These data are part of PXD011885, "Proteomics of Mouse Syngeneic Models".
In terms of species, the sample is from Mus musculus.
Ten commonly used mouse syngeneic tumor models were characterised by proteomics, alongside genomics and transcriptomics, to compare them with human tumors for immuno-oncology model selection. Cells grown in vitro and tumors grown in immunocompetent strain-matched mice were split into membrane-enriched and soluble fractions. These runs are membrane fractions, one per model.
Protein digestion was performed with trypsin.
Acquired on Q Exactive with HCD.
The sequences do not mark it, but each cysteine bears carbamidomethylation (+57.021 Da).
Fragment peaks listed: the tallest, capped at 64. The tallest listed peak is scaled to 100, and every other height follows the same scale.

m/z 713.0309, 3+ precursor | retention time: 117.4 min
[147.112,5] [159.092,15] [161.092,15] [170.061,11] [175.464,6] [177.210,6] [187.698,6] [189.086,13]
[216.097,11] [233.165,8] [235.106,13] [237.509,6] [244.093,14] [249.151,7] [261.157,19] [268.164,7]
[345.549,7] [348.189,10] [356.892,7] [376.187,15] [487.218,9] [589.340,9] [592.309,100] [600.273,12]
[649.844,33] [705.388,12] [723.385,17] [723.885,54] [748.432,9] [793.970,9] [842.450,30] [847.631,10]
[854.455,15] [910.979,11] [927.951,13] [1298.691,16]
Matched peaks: y1 +K 147.11, y2 +N 261.16, y3 +S 348.19, y5 +PF 592.31, y6 +L 705.39, y7 +H 842.45, y11 1298.69, y11(2+) 649.84, y12(2+) +F 723.39, y15(2+) +DFL 910.98, b2 +TS 189.09, a2 161.09, int. SQ 216.10, int. FS 235.11, int. QD 244.09, int. DFL 376.19
Assignment: TSQDFLFSQLQHLPFSNK (very high)
Mods: none
Theoretical neutral mass: 2136.0640 Da
Explained intensity: 60%
Bond coverage: 10 of 17
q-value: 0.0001
Residues the ladder does not order: T1-S2, D4-L6, S8-Q11, P14-F15